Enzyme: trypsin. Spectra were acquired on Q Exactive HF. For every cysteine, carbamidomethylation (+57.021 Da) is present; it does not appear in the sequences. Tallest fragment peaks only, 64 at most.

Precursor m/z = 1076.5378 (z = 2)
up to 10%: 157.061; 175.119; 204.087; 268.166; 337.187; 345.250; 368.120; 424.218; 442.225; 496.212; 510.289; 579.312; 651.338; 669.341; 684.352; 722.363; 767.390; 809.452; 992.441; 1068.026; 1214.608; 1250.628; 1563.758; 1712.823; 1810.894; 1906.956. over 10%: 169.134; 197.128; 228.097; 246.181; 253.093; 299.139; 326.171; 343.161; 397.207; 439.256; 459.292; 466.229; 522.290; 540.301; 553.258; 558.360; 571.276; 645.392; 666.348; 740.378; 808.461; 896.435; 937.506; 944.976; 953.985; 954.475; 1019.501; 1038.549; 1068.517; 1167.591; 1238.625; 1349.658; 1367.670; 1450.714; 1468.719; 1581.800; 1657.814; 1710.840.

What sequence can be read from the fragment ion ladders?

The neutral mass of the precursor (m/z 1076.5378, 2+) is 2151.061 Da.

Reading from the C-terminal end, the y series starts at water plus a proton (19.018):
y2 246.181: +227.163 = a gap that could be K + V
y3 345.250: +99.069 = V
y4 459.292: +114.042 = N
y5 558.360: +99.068 = V
y6 645.392: +87.032 = S
y7 808.461: +163.069 = Y
y8 937.506: +129.045 = E
y9 1038.549: +101.043 = T
y10 1167.591: +129.042 = E
y11 1238.625: +71.034 = A
y12 1367.670: +129.045 = E
y13 1468.719: +101.049 = T
y14 1581.800: +113.081 = L/I
y15 1710.840: +129.040 = E
y17 1906.956: +196.116 = a gap that could be P + V
Mass difference, last y ion to MH+: 245.11 = an unread stretch

We read the b series from the N-terminus, starting from a proton (1.007):
b(n) 343.161: +342.154 = an unread stretch
b(n) 442.225: +99.064 = V
b(n) 571.276: +129.051 = E
b(n) 684.352: +113.076 = L/I

Across the two ladders, b 343.161 to the complement of y 1906.956: 97.04 = P

Result: {245.11}PVELTEAETEYSVNV{227.163}, incomplete where a mass is shown. I and L are not distinguished.

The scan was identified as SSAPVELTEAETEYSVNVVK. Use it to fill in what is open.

SSA accounts for the 245.11 gap (calc. 245.101).
VK accounts for the 227.163 gap (calc. 227.163).
The whole peptide comes to 2151.058 Da, against 2151.061 measured.

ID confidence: 0.99
Peak annotations: y2 +VK = 246.181, y3 +V = 345.250, y4 +N = 459.292, y5 +V = 558.360, y6 +S = 645.392, y7 +Y = 808.461, y8 +E = 937.506, y9 +T = 1038.549, y10 +E = 1167.591, y11 +A = 1238.625, y12 +E = 1367.670, y13 +T = 1468.719, y14 +L = 1581.800, y15 +E = 1710.840, y17 +PV = 1906.956, y17++ = 953.985, b4 = 343.161, b5 +V = 442.225, b6 +E = 571.276, b7 +L = 684.352, y12-H2O = 1349.658, y13-H2O = 1450.714, y17-H2O++ = 944.976, b2-H2O = 157.061, b3-H2O = 228.097, b5-H2O = 424.218, b6-H2O = 553.258, b7-H2O = 666.348, b8-H2O = 767.390, b9-H2O = 896.435, prec-NH3++ = 1068.026, internal PV-CO = 169.134, internal PV = 197.128, internal APV = 268.166, internal PVE = 326.171, internal APVE = 397.207, internal PVEL = 439.256, internal PVELT = 540.301, internal PVELTE = 669.341